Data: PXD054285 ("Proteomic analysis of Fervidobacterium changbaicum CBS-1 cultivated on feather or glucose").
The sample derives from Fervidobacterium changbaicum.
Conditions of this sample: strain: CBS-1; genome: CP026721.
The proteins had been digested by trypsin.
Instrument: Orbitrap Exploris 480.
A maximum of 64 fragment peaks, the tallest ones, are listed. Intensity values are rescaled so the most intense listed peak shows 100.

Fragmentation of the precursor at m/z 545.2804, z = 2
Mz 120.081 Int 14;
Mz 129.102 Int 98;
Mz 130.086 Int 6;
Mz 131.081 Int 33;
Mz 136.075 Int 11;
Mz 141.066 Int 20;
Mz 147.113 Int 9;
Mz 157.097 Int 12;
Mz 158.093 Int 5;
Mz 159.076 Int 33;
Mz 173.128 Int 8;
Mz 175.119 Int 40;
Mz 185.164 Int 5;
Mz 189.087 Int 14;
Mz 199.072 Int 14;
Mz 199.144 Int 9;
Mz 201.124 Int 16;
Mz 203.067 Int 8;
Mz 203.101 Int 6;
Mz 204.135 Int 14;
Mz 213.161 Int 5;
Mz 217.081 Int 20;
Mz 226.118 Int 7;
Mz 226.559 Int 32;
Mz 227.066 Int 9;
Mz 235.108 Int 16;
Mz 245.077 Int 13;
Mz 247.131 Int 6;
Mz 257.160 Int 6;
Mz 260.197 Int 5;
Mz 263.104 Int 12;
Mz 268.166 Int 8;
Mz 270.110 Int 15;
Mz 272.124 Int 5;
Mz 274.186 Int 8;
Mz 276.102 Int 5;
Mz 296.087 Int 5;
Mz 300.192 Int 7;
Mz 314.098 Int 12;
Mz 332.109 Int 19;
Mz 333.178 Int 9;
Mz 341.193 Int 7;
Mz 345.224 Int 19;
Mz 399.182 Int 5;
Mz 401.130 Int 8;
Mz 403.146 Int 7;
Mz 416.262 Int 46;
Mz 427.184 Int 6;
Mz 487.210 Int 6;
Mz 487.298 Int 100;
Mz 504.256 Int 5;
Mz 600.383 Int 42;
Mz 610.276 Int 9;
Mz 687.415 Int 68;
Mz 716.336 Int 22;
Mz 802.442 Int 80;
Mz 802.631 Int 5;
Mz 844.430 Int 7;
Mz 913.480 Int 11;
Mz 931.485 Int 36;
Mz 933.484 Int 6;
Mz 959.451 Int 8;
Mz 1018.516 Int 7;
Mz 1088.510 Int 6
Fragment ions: 487.298 = y5, 802.442 = y8, 687.415 = y7, 416.262 = y4, 600.383 = y6, 175.119 = y1, 931.485 = y9, 159.076 = b2, 131.081 = a2, 141.066 = b2-H2O, 217.081 = int(SE), 332.109 = int(SED), 345.224 = y3, 201.124 = int(SL), 270.110 = b3-H2O, 189.087 = int(SE-CO), 199.072 = int(SE-H2O), 245.077 = int(ED), 314.098 = int(SED-H2O), 913.480 = y9-H2O, 227.066 = int(ED-H2O), 274.186 = y2, 203.067 = int(DS), 173.128 = int(SL-CO), 1018.516 = y10, 403.146 = b4, 257.160 = y2-NH3, 158.093 = y1-NH3
Ranking:
* ASEDSLAAAVR (99%)
Modifications: none; Precursor error: +0.0 ppm; Share of listed intensity explained: 63%; Bonds covered: 10 of 10; Protein match: Uncharacterized protein (CBS1_10110, A0ABX5QU98); Location: 206-216; Species: Fervidobacterium changbaicum; Residues the ladder does not order: none